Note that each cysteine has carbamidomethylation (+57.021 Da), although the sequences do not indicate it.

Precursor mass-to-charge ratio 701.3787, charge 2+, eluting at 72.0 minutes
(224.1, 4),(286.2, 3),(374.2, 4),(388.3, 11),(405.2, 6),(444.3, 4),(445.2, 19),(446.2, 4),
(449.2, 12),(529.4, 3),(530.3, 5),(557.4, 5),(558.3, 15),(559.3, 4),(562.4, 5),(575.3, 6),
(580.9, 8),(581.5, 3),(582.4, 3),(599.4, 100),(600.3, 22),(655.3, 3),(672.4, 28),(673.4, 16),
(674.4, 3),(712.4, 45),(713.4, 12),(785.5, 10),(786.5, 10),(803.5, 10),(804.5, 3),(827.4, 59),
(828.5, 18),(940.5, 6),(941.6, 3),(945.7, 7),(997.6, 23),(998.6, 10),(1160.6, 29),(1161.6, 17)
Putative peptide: QLYGLDLPQAQR, almost certain
Calculated monoisotopic mass: 1400.7412 Da
Error: +1.2 ppm
Matched intensity: 88%
Bonds covered: 7 of 11
Protein's organism: Mesomycoplasma hyopneumoniae
Stretches of unproven order: Q1-L2, P8-Q9, A10-R12
Peak annotations: 224.1 is b2-H2O, 286.2 is y2-NH3, 374.2 is y3, 388.3 is b3-NH3, 405.2 is b3, 444.3 is b4-H2O, 445.2 is b4-NH3, 446.2 is b4-NH3 13C, 557.4 is b5-H2O, 558.3 is b5-NH3, 559.3 is b5-NH3 13C, 575.3 is b5, 580.9 is y10²⁺, 582.4 is y5-NH3, 599.4 is y5, 600.3 is y5 13C, 672.4 is b6-H2O, 712.4 is y6, 713.4 is y6 13C, 785.5 is b7-H2O, 803.5 is b7, 804.5 is b7 13C, 827.4 is y7, 828.5 is y7 13C, 940.5 is y8, 941.6 is y8 13C, 997.6 is y9, 998.6 is y9 13C, 1160.6 is y10, 1161.6 is y10 13C

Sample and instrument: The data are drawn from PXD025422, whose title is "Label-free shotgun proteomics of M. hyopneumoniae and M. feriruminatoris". Organisms in this study: Mesomycoplasma hyopneumoniae 232 and Mycoplasma feriruminatoris. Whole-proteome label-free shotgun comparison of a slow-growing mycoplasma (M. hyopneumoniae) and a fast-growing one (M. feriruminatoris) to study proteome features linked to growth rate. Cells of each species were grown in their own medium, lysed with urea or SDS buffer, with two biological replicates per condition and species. Sample details: strain: 232; material: cells; medium: Hayflick medium without glucose with 0.5% sodium pyruvate; time: 48 h growth. The protein sample was treated with trypsin for digestion. Tandem mass spectra were obtained on LTQ Orbitrap Velos by means of CID fragmentation. Fragment tolerance: 0.5 m/z.